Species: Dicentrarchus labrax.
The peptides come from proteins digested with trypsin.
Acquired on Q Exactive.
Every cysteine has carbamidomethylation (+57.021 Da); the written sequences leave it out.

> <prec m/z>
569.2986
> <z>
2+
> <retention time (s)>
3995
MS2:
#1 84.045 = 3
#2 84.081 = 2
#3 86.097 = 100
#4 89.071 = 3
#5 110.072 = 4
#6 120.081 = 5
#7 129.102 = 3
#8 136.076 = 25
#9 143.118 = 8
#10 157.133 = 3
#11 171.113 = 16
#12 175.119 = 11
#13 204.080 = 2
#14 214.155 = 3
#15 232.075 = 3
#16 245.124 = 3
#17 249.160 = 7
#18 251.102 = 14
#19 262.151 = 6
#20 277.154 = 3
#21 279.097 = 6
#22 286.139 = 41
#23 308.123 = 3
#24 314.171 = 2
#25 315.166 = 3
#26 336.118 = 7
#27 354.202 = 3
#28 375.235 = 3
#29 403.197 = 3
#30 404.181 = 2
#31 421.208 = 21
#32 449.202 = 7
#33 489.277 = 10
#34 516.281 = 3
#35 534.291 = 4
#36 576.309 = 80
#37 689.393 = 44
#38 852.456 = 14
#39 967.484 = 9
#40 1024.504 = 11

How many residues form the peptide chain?
10 residues.

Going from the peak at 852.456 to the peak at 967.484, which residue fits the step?
Difference 115.028, in line with aspartate (D) (residue mass 115.027).

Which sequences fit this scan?
LGDYISNLSR
Confidence in the match: firm, 99%

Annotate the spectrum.
immonium L/I 86.10; immonium Y 136.08; a2 143.12; b2 171.11; y1 175.12; y2-NH3 245.12; YI-CO internal 249.16; DY-CO internal 251.10; y2 262.15; YI internal 277.15; DY internal 279.10; b3 286.14; ISN internal 315.17; GDY internal 336.12; y3 375.24; a4 421.21; b4 449.20; y4 489.28; y5 576.31; y6 689.39; y7 852.46; y8 967.48; y9 1024.50

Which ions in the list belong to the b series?
b2, b3 and b4.

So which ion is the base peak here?
The ion observed at m/z 86.097 is immonium L/I. It represents the immonium ion of leucine or isoleucine.

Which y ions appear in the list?
y1, y2, y3, y4, y5, y6, y7, y8 and y9.

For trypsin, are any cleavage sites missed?
Zero missed sites.